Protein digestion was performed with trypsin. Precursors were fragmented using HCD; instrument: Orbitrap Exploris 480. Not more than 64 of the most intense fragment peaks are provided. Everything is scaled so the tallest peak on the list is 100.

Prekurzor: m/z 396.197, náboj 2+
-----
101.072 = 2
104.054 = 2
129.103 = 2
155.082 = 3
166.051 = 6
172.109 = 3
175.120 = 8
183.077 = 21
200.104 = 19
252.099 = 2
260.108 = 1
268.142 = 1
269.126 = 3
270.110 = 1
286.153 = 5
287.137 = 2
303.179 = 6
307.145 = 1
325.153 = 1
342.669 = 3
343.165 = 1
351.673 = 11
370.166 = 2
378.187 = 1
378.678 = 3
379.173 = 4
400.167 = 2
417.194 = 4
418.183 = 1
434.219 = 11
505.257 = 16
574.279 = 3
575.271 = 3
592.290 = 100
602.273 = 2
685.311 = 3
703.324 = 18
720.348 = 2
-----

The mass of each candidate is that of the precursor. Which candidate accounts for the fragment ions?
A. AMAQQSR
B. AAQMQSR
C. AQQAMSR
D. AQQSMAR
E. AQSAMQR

Select E (AQSAMQR).

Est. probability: 0.99
Explained peaks: 101.07 -> imm Q, 104.05 -> imm M, 172.11 -> a2, 175.12 -> y1, 183.08 -> b2-17, 200.10 -> b2, 260.11 -> internal-MQ, 269.13 -> b3-18, 270.11 -> b3-17, 286.15 -> y2-17, 287.14 -> b3, 303.18 -> y2, 351.67 -> y6-18(2+), 417.19 -> y3-17, 434.22 -> y3, 505.26 -> y4, 574.28 -> y5-18, 592.29 -> y5, 703.32 -> y6-17, 720.35 -> y6